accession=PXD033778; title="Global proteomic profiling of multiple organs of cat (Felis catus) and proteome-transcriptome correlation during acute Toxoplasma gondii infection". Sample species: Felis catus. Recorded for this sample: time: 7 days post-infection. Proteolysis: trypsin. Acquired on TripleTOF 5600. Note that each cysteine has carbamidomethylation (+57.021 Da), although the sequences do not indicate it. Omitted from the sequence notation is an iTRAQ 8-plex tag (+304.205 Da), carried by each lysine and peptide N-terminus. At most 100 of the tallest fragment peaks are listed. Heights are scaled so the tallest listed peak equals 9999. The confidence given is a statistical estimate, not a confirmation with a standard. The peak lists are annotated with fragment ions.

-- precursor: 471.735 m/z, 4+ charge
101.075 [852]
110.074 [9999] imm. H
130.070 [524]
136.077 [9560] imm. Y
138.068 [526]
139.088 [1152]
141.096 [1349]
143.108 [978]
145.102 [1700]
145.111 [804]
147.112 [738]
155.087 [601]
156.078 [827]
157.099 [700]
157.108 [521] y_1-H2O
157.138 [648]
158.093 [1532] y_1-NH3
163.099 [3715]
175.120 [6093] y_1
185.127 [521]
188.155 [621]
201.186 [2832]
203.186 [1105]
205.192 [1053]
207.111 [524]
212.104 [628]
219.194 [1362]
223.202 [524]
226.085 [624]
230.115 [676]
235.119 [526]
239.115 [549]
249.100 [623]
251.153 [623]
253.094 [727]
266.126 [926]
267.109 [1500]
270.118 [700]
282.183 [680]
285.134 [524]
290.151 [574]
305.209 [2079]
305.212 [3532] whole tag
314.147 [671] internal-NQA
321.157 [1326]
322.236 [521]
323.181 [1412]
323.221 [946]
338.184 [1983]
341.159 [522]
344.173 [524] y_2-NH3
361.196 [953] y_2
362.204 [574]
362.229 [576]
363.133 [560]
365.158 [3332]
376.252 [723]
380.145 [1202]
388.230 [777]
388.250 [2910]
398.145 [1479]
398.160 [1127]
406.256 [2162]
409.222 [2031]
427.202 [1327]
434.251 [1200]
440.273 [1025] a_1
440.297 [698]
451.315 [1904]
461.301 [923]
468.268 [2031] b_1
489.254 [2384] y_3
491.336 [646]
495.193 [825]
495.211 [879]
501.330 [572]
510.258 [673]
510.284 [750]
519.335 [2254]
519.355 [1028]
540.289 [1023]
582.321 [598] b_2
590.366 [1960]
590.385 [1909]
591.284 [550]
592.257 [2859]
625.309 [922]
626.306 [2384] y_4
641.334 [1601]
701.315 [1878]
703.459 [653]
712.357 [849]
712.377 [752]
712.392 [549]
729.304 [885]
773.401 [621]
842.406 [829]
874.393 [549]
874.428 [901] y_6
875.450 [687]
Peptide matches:
#1 YNQATQTFHQWR: 90%
Modified residues: only the fixed ones
Calculated monoisotopic mass: 1882.9381 Da
Backbone bonds with an ion: 7 of 11
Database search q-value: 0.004
Residues the ladder does not order: Q3-Q6, T7-F8